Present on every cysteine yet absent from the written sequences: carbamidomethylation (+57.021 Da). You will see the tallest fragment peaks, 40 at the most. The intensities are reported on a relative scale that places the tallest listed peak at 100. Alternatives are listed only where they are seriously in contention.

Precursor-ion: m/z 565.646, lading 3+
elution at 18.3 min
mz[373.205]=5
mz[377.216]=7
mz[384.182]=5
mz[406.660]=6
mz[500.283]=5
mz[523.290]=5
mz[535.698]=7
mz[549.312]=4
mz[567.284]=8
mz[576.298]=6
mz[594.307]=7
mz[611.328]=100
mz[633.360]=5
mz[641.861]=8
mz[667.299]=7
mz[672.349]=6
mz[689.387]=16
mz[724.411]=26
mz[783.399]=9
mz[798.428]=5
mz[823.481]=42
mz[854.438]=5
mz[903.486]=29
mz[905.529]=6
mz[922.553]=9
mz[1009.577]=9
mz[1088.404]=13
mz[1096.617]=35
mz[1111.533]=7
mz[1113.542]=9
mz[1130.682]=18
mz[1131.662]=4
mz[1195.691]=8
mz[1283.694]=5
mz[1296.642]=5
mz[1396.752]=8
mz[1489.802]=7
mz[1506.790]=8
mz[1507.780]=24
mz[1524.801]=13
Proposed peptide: AVQNSVSSVVIPHTTR - very high
PTMs: none
Formula: C72H123N23O24
Calculated mass: 1693.9111 Da
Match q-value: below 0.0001
Stretches of unproven order: A1-V2, P12-H13, T14-R16
Annotated peaks:
y3 377.216
y5-17 594.307
y5 611.328
y12(2+) 641.861
y6 724.411
y7 823.481
b9-18 854.438
y8-17 905.529
y8 922.553
y9 1009.577
y10 1096.617
y11 1195.691
y13 1396.752
y14-18 1506.790
y14-17 1507.780
y14 1524.801

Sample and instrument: The sample originates from Phytophthora nicotianae. The sample: material: zoospore flagella membrane fraction; time: zoospore stage; medium: V8 liquid medium, then 2% water agar for 7 days, zoospores released in water; extract: membrane-enriched (Mem-PER), SDS-PAGE gel band in-gel tryptic digest. enzyme=trypsin. Mass spectrometer: timsTOF Pro.